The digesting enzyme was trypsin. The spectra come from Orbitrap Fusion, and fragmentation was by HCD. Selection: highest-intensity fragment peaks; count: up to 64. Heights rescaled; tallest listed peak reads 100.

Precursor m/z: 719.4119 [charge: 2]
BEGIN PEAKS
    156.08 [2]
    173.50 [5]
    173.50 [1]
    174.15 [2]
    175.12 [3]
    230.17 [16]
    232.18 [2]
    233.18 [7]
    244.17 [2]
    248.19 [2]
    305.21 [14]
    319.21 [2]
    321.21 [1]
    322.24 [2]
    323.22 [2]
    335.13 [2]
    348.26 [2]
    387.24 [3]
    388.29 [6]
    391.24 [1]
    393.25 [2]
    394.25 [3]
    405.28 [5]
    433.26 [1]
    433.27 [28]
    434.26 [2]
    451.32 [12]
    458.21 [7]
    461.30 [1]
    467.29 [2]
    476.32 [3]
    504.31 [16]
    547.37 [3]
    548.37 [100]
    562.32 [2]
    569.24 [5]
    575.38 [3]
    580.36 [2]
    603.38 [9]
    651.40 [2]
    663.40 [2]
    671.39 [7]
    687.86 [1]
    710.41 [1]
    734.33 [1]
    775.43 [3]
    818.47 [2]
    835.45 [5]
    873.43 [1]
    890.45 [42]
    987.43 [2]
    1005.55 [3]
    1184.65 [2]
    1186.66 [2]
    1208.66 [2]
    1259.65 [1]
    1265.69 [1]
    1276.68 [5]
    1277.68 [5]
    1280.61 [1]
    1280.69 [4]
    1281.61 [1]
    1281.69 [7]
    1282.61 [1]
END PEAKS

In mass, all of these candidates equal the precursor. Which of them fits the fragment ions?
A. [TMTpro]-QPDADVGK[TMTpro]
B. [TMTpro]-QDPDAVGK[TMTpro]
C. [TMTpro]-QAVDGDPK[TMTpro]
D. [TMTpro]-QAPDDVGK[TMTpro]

C
Totals of matched b and y ions: 3 for A, 3 for B, 10 for C and 4 for D.

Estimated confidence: almost certain
Fragment annotation: y1 +K[TMTpro] = 451.32, y2 +P = 548.37, y3 +D = 663.40, y5 +DG = 835.45, y7 +AV = 1005.55, b1 +[TMTpro]-Q = 433.27, b2 +A = 504.31, b3 +V = 603.38, b5 +DG = 775.43, b6 +D = 890.45, b6-NH3 = 873.43, a1 = 405.28, a2 = 476.32, a3 = 575.38, parent-H2O²⁺ = 710.41, tag ion = 305.21